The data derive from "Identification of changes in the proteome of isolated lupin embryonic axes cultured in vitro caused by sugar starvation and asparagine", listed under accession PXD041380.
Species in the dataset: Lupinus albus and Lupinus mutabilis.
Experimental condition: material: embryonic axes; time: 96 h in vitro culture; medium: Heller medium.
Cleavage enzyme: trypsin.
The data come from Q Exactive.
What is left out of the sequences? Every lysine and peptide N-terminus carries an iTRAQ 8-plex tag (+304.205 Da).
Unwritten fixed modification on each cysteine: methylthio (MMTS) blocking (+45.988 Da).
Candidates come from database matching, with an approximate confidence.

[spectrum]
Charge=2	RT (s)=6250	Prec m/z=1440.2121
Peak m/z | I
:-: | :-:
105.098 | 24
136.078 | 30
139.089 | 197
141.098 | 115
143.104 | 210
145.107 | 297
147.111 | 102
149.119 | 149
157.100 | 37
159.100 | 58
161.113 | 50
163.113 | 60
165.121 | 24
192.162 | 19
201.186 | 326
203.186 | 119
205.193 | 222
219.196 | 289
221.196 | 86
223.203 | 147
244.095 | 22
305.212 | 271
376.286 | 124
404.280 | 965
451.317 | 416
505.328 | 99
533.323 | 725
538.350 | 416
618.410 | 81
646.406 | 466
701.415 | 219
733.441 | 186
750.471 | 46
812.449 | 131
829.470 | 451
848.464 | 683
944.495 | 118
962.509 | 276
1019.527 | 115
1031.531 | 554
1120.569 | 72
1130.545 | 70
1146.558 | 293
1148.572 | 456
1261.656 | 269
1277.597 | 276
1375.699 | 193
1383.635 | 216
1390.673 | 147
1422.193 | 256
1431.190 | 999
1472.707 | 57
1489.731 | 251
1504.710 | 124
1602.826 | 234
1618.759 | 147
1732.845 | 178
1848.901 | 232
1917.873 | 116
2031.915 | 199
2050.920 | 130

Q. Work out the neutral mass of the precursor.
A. 2878.410 Da, where the mass equals 2 times (m/z − 1.00728).

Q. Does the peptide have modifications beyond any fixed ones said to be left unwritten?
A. No, none.

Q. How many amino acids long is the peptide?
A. Residues: 20.

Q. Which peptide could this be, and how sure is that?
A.
1. VELSDNGELNNLMDSDQYSK | secure

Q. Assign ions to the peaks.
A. 1431.19 parent-H2O++, 404.28 b1+, 533.32 b2+, 848.46 b5+, 1031.53 y6+, 646.41 b3+, 1148.57 b8+, 829.47 y4+, 451.32 y1+, 538.35 y2+, 1146.56 y7+, 1277.60 y8+, 962.51 b6+, 305.21 tag ion, 1261.66 b9+, 1489.73 b11+, 1602.83 b12+, 1848.90 b14+, 701.42 y3+, 1375.70 b10+, 733.44 b4+, 1390.67 y9+, 1618.76 y11+, 812.45 y4-NH3+, 376.29 a1+, 1504.71 y10+, 944.50 y5+, 1019.53 b7+, 505.33 a2+, 618.41 a3+, 1472.71 b11-NH3+, 136.08 imm. Y

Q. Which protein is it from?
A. Glycine cleavage system H protein (Lalb_Chr05g0219671, A0A6A5ML74, Lupinus albus), residues 127 to 146 (other genes whose proteins hold it: 2).

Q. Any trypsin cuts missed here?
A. Zero missed sites.